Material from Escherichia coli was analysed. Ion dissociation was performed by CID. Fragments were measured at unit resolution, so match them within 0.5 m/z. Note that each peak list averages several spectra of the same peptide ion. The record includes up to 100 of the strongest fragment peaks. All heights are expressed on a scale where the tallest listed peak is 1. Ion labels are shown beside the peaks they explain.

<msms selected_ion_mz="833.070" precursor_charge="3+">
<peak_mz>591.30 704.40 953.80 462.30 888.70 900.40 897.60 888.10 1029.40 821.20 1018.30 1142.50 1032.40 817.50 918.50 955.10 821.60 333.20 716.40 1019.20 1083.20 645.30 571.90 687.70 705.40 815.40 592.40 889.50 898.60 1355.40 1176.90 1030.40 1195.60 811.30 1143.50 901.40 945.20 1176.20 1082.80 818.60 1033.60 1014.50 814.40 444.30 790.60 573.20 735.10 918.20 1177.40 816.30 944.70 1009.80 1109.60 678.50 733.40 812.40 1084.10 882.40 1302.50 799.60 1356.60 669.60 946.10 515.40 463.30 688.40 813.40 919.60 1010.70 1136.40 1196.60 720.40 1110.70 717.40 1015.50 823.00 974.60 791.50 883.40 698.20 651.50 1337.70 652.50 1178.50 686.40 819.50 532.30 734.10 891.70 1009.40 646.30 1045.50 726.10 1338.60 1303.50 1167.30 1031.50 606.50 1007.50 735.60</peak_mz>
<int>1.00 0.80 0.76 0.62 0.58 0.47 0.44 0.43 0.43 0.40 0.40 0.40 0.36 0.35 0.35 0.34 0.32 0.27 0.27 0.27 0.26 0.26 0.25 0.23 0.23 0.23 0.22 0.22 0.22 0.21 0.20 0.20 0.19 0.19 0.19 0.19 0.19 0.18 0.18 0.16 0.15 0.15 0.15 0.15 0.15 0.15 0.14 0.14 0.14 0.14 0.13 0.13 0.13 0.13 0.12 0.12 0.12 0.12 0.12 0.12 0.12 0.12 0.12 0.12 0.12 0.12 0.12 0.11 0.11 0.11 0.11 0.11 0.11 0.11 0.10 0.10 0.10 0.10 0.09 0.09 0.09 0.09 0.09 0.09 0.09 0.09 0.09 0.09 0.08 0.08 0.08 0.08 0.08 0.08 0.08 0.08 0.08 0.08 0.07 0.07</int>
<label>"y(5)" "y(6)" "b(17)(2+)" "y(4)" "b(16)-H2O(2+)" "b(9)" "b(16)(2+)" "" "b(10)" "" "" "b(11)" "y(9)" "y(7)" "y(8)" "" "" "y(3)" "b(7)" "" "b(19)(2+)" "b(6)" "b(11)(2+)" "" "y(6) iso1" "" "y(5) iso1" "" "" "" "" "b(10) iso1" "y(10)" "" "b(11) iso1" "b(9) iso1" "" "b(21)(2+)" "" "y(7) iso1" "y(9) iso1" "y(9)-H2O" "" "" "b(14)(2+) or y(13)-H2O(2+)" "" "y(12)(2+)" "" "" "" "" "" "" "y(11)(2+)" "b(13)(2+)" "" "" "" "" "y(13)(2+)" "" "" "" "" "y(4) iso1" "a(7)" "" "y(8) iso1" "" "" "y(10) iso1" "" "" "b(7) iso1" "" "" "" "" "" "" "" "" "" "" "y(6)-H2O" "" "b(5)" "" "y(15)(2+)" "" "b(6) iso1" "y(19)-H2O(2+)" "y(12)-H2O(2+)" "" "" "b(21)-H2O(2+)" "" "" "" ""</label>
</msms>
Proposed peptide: C(cam)TQAALALAELC(cam)YNTLLEEGEK
Estimated probability: 0.99
PTMs: carbamidomethylation on C1 and carbamidomethylation on C12
Formula: C106H173N27O38S2
Matched intensity: 58%
Organism: Escherichia coli